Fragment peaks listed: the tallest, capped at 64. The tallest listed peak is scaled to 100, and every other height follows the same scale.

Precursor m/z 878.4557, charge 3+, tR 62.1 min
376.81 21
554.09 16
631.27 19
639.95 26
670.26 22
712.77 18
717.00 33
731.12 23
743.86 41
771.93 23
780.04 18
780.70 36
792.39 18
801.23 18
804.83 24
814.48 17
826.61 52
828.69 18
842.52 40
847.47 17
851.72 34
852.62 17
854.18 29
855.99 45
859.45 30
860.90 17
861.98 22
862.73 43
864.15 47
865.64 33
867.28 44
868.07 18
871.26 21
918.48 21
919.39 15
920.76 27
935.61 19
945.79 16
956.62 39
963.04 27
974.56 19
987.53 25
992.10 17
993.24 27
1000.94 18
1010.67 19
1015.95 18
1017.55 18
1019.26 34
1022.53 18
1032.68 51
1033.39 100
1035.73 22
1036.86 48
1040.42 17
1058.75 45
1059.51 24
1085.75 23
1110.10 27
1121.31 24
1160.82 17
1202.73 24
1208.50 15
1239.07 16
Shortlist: not identified

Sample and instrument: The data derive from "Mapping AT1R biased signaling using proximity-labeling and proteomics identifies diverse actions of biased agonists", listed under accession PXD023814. Sampled organism(s): Homo sapiens. Experimental condition: material: cells (streptavidin-enriched proximity-labeled proteins); genotype: doxycycline-inducible AT1R-APEX overexpression; extract: biotin-streptavidin enrichment; method: TMT multiplexed labeling, Orbitrap. Proteins were cut into peptides with trypsin. Fragmentation by CID. Fragments were measured at unit resolution, so match them within 0.5 m/z.